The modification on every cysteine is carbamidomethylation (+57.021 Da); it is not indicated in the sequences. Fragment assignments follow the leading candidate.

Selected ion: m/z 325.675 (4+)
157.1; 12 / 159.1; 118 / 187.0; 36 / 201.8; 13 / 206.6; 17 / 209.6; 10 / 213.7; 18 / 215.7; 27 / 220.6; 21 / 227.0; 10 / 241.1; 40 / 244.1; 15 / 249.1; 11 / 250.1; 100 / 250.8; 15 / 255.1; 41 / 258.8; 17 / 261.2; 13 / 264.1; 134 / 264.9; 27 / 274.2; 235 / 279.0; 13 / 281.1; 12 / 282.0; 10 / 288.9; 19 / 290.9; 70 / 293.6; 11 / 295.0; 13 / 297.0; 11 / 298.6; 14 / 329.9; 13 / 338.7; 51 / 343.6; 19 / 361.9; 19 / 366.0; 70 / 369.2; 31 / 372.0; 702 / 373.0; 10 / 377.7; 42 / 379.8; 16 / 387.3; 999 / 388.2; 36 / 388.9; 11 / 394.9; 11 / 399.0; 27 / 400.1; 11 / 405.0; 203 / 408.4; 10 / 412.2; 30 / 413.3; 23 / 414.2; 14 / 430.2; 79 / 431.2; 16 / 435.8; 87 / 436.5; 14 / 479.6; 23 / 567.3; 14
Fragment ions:
274.2,y4++
338.7,y5++
387.3,y6++
435.8,y7++
372.0,y9+++
405.0,y10+++
187.0,b2
430.2,b4
215.7,b4++
264.1,b5++
159.1,a2
431.2,b4 iso1
Sequence: SVRSPPESRRE
Match probability: 99%
Lower-ranked matches: nothing close
Formula: C52H90N20O19 | Bonds covered: 6 of 10 | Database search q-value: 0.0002 | Protein's organism: Schizosaccharomyces pombe | Observed mass: 1298.671 Da | Stretches of unproven order: R3-S4, S8-E11

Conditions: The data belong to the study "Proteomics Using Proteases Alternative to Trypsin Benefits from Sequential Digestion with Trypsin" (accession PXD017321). The sample originates from Schizosaccharomyces pombe OY26. Cells lysed in RIPA with protease inhibitors, short in-gel run on 4-12% Bis-Tris gel, reduction/alkylation, in-gel digestion (AspN or GluC, 16 h), C18 StageTip desalting; nanoLC C18 110 min gradient, Orbitrap Elite, top-20 CID in ion trap. The sample: strain: oy26; material: whole cell lysate; extract: in-gel digest with GluC. The peptides result from digestion with Glu-C. How were the spectra acquired? On LTQ Orbitrap Elite, using CID. Fragment tolerance: 0.5 m/z.